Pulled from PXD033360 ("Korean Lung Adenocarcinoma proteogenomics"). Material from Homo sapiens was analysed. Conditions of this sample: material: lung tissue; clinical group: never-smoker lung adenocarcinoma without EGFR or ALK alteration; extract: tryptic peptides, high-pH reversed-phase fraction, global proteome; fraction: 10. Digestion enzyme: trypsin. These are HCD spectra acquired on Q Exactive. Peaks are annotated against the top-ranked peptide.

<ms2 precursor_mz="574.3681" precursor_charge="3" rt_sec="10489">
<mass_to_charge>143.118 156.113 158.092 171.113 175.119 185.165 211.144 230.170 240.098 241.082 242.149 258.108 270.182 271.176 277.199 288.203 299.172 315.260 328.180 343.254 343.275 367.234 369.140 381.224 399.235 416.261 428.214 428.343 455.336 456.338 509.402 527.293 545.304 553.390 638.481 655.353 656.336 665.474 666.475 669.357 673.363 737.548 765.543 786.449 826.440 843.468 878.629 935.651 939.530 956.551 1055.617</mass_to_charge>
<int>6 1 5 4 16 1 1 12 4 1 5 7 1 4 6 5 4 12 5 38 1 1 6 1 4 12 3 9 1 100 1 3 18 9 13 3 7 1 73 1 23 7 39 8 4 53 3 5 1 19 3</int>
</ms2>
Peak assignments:
175.119 y1 +R
288.203 y2 +L
416.261 y3 +Q
545.304 y4 +E
673.363 y5 +Q
786.449 y6 +L
843.468 y7 +G
956.551 y8 +L
1055.617 y9 +V
343.254 b1 +[+229.1629]-L
456.338 b2 +I
553.390 b3 +P
666.475 b4 +L
765.543 b5 +V
878.629 b6 +L
935.651 b7 +G
158.092 y1-NH3
271.176 y2-NH3
399.235 y3-NH3
527.293 y4-H2O
655.353 y5-H2O
656.336 y5-NH3
328.180 y5-H2O++
826.440 y7-NH3
939.530 y8-NH3
315.260 a1
428.343 a2
638.481 a4
737.548 a5
143.118 int. LG-CO
171.113 int. LG
211.144 int. IP
240.098 int. QE-H2O
242.149 int. LQ
258.108 int. QE
270.182 int. VLG
299.172 int. GLQ
428.214 int. GLQE
230.170 tag ion
ID: [+229.1629]-LIPLVLGLQEQLR [almost certain]
Modified residues: a TMT 6/10/11-plex tag on the N-terminus
Chemical formula: C77[13C]4H142N19[15N]O20
Share of listed intensity explained: 96%
Source protein: Importin-13 (IPO13, O94829)
Residues: 282-294
Species: Homo sapiens
Observed mass: 1720.082 Da
Residues the ladder does not order: none